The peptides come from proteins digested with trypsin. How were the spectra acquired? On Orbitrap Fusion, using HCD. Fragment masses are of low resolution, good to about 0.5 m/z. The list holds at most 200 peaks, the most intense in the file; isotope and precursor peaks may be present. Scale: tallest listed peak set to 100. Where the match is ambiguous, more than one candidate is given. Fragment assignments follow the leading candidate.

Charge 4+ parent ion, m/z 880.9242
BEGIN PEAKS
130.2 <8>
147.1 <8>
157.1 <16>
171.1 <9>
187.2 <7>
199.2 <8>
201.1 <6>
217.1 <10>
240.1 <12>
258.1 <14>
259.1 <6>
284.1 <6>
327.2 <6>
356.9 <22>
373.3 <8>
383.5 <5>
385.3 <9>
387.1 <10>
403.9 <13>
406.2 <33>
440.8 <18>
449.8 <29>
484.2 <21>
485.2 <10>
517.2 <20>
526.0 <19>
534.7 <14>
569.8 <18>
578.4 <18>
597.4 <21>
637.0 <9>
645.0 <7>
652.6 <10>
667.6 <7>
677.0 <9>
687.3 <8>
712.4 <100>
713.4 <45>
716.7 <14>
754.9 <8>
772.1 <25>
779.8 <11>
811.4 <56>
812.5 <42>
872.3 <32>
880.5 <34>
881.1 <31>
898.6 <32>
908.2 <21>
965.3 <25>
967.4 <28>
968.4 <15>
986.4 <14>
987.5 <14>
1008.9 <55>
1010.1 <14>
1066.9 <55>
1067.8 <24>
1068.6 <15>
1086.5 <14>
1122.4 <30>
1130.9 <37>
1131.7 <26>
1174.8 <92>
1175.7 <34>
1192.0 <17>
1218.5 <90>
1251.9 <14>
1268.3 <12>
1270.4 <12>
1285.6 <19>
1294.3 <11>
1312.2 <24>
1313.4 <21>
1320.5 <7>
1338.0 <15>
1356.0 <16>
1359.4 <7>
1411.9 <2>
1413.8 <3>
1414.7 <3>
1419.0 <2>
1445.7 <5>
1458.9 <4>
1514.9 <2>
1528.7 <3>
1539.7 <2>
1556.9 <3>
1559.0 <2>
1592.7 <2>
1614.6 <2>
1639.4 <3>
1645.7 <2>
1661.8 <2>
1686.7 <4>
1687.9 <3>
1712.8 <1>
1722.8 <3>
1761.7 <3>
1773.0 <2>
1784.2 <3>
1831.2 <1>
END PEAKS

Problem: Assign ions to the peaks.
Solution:
  147.1 y1
  517.2 y4
  1556.9 y13
  908.2 y15^2
  965.3 y16^2
  1008.9 y17^2
  1066.9 y18^2
  1130.9 y19^2
  1174.8 y20^2
  1218.5 y21^2
  1312.2 y23^2
  1356.0 y24^2
  385.3 b3
  484.2 b4
  597.4 b5
  712.4 b6
  356.9 b6^2
  811.4 b7
  406.2 b7^2
  898.6 b8
  449.8 b8^2
  1086.5 b10
  130.2 y1-NH3
  258.1 y2-H2O
  387.1 y3-NH3
  967.4 b9-H2O
  713.4 b6 M+1
  968.4 b9-H2O M+1

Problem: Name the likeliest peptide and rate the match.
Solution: RDIVLDVSSTSSEDSDEENEELNKLQALQEK
Conf.: 99%
Other possibilities: none close

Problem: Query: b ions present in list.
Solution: b3, b4, b5, b6, b7, b8 and b10.